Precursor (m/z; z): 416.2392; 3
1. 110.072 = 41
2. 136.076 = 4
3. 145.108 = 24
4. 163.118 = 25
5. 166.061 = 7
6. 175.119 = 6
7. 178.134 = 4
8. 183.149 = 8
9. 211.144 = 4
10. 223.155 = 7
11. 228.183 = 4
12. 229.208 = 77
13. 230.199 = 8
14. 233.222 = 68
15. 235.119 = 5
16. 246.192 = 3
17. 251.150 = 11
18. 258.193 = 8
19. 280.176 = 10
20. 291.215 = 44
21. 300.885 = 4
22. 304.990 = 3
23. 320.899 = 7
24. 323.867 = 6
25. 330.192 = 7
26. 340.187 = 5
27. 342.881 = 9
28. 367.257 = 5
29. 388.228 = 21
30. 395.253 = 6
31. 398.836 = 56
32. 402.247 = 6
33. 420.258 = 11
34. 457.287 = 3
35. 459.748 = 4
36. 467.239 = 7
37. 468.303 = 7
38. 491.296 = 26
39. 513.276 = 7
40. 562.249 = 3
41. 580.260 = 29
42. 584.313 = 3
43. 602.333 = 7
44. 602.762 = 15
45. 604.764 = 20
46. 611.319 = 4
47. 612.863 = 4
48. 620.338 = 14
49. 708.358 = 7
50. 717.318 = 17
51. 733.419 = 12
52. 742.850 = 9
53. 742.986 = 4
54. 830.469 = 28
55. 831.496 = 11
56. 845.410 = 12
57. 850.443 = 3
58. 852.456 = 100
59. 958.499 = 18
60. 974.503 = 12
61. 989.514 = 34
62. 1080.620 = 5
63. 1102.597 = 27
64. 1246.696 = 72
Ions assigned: nothing assigned
Best hit: unidentified
Observed mass: 1245.696 Da

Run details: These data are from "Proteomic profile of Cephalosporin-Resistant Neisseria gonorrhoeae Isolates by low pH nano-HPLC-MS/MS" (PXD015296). The origin of the sample is Neisseria gonorrhoeae. The proteins were cleaved with trypsin. Instrument | Q Exactive.